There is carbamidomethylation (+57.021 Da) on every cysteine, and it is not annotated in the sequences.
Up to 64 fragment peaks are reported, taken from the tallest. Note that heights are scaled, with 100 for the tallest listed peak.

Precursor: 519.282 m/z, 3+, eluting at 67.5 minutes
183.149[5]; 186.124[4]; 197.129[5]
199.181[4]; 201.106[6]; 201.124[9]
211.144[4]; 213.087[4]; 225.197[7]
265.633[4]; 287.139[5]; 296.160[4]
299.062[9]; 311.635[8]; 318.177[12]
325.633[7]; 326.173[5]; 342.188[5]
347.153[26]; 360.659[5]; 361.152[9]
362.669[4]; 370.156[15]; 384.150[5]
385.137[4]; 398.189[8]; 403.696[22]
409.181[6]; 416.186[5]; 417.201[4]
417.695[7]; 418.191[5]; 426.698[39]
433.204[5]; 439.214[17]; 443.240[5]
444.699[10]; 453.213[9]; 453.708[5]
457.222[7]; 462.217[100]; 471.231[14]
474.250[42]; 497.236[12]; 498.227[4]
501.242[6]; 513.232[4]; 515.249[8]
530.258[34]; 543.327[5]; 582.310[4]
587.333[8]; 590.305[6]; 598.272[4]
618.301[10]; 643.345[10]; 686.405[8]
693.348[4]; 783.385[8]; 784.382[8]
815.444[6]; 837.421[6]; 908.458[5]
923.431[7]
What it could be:
1. QALSDITAILPDGNK 90%
Explained intensity: 18%; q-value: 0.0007
Explained peaks: [(318.177, "y3"), (433.204, "y4"), (530.258, "y5"), (265.633, "y5^2"), (643.345, "y6"), (515.249, "b5"), (416.186, "y4-NH3"), (513.232, "y5-NH3"), (296.160, "b3-NH3"), (497.236, "b5-H2O"), (498.227, "b5-NH3"), (783.385, "b8-NH3"), (784.382, "b8-NH3 M+1")]

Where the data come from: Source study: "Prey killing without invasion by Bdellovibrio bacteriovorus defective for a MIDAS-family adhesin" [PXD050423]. Conditions of this sample: organism: Escherichia coli prey with Bdellovibrio bacteriovorus predator; strain: B. bacteriovorus HD100 Δbd0875 on E. coli S17-1; material: empty bdelloplasts enriched by Percoll gradient; genotype: predator deletion of bd0875 (MIDAS adhesin). Cleaved with trypsin. Acquired on Q Exactive with HCD.